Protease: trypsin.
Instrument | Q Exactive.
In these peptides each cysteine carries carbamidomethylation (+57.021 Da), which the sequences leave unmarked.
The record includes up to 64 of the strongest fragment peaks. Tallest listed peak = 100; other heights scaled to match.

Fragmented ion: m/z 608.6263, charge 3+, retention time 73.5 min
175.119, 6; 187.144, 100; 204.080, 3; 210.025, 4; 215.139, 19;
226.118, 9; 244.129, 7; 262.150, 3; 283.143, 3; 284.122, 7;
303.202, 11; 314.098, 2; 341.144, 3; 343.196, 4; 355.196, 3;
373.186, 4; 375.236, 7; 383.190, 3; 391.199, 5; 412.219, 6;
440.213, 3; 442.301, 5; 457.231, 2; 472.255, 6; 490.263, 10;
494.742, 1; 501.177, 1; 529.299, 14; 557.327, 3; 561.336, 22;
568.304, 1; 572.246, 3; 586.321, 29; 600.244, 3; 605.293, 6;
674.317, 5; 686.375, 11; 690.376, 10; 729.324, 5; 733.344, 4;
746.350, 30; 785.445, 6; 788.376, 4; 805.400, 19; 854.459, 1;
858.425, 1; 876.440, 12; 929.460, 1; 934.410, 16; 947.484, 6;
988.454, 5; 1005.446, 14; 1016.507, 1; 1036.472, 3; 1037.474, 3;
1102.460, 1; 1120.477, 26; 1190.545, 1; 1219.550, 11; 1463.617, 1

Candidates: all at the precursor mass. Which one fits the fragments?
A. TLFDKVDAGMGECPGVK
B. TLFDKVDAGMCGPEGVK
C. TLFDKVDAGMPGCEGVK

Choice B, TLFDKVDAGMCGPEGVK. Ion matches (b and y): 9 for A, 11 for B and 9 for C.

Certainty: 99%
Assignments:
a2: 187.144
b2: 215.139
int(DK): 244.129
int(GPE): 284.122
y3: 303.202
int(GPEG): 341.144
int(DKV): 343.196
int(PEGV): 383.190
int(FDK): 391.199
int(FDKV): 490.263
y5: 529.299
y6-18: 568.304
y6: 586.321
y13^2: 674.317
y7-17: 729.324
y7: 746.350
y9: 934.410
b9: 947.484
y10: 1005.446
y11-18: 1102.460
y11: 1120.477
y12: 1219.550